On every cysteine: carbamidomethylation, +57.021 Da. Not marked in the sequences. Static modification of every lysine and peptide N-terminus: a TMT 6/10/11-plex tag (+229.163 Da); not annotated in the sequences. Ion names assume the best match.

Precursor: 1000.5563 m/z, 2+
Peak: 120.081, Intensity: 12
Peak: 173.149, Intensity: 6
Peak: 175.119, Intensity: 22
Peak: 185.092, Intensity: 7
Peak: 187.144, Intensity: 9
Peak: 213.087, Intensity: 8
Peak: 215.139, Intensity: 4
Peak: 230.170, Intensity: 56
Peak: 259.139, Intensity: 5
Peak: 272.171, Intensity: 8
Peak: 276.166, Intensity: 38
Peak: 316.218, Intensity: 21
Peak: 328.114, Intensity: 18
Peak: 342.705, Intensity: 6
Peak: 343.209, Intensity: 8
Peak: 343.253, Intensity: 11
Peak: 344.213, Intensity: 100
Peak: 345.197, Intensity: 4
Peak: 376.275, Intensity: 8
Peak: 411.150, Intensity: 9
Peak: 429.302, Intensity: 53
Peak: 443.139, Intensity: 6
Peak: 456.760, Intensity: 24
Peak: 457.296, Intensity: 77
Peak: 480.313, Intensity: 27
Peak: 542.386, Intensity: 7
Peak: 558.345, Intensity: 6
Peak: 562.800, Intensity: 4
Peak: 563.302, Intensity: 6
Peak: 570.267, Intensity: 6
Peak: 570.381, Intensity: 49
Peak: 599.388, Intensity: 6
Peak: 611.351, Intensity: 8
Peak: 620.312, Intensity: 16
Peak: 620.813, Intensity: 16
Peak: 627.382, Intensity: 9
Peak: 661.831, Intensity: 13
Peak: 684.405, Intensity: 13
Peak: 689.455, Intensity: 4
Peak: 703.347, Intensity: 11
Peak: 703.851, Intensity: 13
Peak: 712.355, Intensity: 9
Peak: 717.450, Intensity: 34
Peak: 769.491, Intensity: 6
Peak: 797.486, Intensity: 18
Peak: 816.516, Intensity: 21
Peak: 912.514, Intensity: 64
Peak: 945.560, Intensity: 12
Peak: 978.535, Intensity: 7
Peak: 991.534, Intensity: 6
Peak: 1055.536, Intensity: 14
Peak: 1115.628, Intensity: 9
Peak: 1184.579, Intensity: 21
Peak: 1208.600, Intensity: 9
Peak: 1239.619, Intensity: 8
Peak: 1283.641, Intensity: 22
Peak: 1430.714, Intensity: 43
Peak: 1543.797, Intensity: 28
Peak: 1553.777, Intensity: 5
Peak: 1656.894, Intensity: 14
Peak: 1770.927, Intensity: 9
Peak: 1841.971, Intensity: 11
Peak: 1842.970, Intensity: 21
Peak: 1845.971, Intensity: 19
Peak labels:
- y1 +R, 175.119
- y2 +T, 276.166
- y9, 1055.536
- y10 +E, 1184.579
- y11 +V, 1283.641
- y12 +F, 1430.714
- y13 +I, 1543.797
- y14 +I, 1656.894
- b1 +N, 344.213
- b2 +I, 457.296
- b3 +I, 570.381
- b4 +F, 717.450
- b5 +V, 816.516
- b6 +E, 945.560
- y2-NH3, 259.139
- b8-H2O, 1115.628
- a1, 316.218
- a2, 429.302
- a3, 542.386
- a4, 689.455
- precursor-H2O++, 991.534
- int TL-CO, 187.144
- int TL, 215.139
- imm F, 120.081
- cleaved tag, 230.170
Peptide: NIIFVETSFTTLETR
Confidence in the match: 0.90
Modified residues: only the fixed ones | Mass error: +7.6 ppm | Cleavages seen: 8 of 14 | Precursor neutral mass: 1999.098 Da

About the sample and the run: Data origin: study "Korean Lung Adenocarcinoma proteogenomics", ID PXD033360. The sample comes from Homo sapiens. Recorded for this sample: material: lung tissue; clinical group: never-smoker lung adenocarcinoma without EGFR or ALK alteration; extract: tryptic peptides, high-pH reversed-phase fraction, global proteome; fraction: 11. Cleavage enzyme: trypsin. Instrument used: Q Exactive. Fragmentation used: HCD.